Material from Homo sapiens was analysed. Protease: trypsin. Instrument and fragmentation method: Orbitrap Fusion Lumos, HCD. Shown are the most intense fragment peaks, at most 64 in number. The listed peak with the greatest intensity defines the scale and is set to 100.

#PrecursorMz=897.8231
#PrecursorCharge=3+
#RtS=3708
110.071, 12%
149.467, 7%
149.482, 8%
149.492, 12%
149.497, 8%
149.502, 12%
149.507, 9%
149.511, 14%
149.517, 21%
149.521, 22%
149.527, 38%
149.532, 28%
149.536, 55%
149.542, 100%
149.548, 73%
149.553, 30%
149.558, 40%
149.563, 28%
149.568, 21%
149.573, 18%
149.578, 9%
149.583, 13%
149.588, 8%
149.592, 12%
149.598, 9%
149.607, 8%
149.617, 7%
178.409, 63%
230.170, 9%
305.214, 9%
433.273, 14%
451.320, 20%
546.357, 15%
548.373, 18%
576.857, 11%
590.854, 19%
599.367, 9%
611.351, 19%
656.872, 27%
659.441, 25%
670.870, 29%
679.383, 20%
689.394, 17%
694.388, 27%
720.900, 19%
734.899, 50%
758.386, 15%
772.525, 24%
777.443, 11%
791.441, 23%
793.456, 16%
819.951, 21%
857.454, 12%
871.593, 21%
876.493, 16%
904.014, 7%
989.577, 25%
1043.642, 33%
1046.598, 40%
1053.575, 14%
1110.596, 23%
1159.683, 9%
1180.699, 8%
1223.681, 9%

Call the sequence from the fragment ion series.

Precursor: m/z 897.8231; charge: 3+; neutral mass: 2690.447 Da.

y series, read from the C-terminus, starting from water plus a proton (19.018):
y1 451.320: +432.302 = K(+304.21)
y2 611.351: +160.031 = C(+57.02)
y3 758.386: +147.035 = M(+15.99)
y4 857.454: +99.068 = V
y6 1053.575: +196.121 = a mass that would fit P + V
y7 1110.596: +57.021 = G
y8 1223.681: +113.085 = L/I
What remains between the final y ion and the whole peptide (MH+)? 1467.77 = residues left unassigned

Take a proton (1.007) as the start and read the b series from the N-terminus:
b1 433.273: +432.266 = Q with the terminal +304.21
b2 546.357: +113.084 = L/I
b3 659.441: +113.084 = L/I
b4 772.525: +113.084 = L/I
b5 871.593: +99.068 = V
b7 1043.642: +172.049 = a mass that would fit D + G
b8 1180.699: +137.057 = H

b 1180.699 plus y 1223.681 differs from the neutral mass plus two protons by 288.08 = a mass that would fit C(+57.02) + Q

Partial sequence: (tmtpro)-QLLLV<172.049>H<288.08>LG<196.121>VM(ox)C(cam)K(tmtpro). L = Leu or Ile.

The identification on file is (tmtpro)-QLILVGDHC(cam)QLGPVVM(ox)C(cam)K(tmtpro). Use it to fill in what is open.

172.049 = GD (calculated 172.048)
288.08 = C(cam)Q (calculated 288.089)
196.121 = PV (calculated 196.121)
The peptide's calculated mass is 2690.457 Da.

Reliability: high, 99%
Peak identities:
ion	m/z
imm. H	110.071
intact tag	305.214
b1	433.273
y1	451.320
b2	546.357
b8^2+	590.854
y2	611.351
b3	659.441
b9^2+	670.870
y3-CH4SO	694.388
b10^2+	734.899
y3	758.386
b4	772.525
b11^2+	791.441
y4-CH4SO	793.456
b12^2+	819.951
y4	857.454
b5	871.593
p-CH4SO^3+	876.493
y6-CH4SO	989.577
b7	1043.642
y7-CH4SO	1046.598
y6	1053.575
y7	1110.596
y8-CH4SO	1159.683
b8	1180.699
y8	1223.681